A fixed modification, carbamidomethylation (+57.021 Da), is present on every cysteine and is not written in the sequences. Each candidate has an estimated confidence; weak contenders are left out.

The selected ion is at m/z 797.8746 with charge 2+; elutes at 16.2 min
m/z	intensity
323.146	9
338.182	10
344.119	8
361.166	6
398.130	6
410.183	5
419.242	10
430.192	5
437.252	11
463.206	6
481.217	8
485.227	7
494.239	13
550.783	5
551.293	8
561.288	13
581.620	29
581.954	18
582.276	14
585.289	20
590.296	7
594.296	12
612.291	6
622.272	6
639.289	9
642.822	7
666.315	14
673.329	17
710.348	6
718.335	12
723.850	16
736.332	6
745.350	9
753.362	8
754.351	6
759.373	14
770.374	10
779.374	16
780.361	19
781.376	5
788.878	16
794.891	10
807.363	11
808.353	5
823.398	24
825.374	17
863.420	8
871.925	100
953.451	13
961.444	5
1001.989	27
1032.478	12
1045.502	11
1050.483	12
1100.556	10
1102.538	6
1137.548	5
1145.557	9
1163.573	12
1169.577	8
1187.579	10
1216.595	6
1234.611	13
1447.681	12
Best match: ELGTDTHAPGALANGNG
Match confidence: probable, 90%
Modifications: none
Formula: C65H103N21O26
Calculated monoisotopic mass: 1593.7383 Da
Intensity explained: 27%
Bond coverage: 6 of 16
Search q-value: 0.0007
Source protein: carbonic anhydrase (cynT, Q1D328)
Taxon: Myxococcus xanthus
Neutral mass: 1593.735 Da
Specificity: one end was not made by the enzyme
Order not shown by the fragments: E1-H7, G10-A11, N14-G17
Peak identities: 825.374 (b8), 673.329 (y8), 788.878 (parent-H2O++), 666.315 (b14-NH3++), 1234.611 (b13), 1447.681 (y16-H2O), 1050.483 (b11), 1032.478 (b11-H2O), 1163.573 (b12), 807.363 (b8-H2O), 770.374 (y9), 639.289 (y14-H2O++), 1145.557 (b12-H2O), 344.119 (y4-NH3), 753.362 (y9-NH3), 481.217 (b10-H2O++), 1216.595 (b13-H2O), 754.351 (b7), 736.332 (b7-H2O), 961.444 (b10-H2O)

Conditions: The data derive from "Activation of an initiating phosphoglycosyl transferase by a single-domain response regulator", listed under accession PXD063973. The sample derives from Myxococcus xanthus DK 1622. Sample details: strain: DK1622 background; material: cells. The peptides come from proteins digested with trypsin. MS instrument: Orbitrap Exploris 480 | fragmentation: HCD.